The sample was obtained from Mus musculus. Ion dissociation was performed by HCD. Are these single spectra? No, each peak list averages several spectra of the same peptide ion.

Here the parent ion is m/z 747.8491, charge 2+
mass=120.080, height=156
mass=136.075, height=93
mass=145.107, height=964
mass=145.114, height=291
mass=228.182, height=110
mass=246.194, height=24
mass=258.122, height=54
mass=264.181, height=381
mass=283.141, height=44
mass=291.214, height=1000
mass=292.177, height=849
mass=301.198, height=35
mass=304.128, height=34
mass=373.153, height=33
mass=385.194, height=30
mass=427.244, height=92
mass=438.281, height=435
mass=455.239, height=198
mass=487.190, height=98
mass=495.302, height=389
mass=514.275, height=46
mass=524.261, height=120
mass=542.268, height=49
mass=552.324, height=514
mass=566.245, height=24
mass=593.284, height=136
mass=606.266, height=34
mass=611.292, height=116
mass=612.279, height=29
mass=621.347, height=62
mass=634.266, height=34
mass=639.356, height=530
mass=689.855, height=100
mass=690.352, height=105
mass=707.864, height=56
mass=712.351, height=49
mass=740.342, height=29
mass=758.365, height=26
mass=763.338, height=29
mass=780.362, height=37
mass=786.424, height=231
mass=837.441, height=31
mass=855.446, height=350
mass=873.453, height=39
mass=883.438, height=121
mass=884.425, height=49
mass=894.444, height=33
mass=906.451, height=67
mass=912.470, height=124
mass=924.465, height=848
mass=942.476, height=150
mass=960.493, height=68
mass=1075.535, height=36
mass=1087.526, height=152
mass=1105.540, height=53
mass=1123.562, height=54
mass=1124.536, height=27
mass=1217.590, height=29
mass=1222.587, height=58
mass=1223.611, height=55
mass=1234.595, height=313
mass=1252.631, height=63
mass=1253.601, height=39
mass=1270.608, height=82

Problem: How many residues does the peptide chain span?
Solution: Residues: 10.

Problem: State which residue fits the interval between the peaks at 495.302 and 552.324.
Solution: Observed difference: 57.022. Matching residue: glycine (G). Residue mass: 57.021.

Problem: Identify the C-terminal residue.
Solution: Lysine, written K.

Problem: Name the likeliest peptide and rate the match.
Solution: [iTRAQ4plex]-FYSS[Phospho]FSGGFK[iTRAQ4plex]
Confidence: 0.85
Other candidates: [iTRAQ4plex]-FYS[Phospho]SFSGGFK[iTRAQ4plex] (0.15)

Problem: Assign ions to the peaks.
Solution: 291.21 y1+; 145.11 intact tag; 292.18 b1+; 639.36 y5+; 552.32 y4+; 438.28 y2+; 495.30 y3+; 264.18 a1+; 855.45 y7-H3PO4+; 786.42 y6+; 455.24 b2+; 120.08 imm. F; 942.48 y8-H3PO4+; 524.26 b3-H2O+; 611.29 b4-H3PO4+; 136.08 imm. Y; 427.24 a2+; 621.35 y5-H2O+; 1105.54 y9-H3PO4+; 542.27 b3+; 514.28 a3+; 758.37 b5-H3PO4+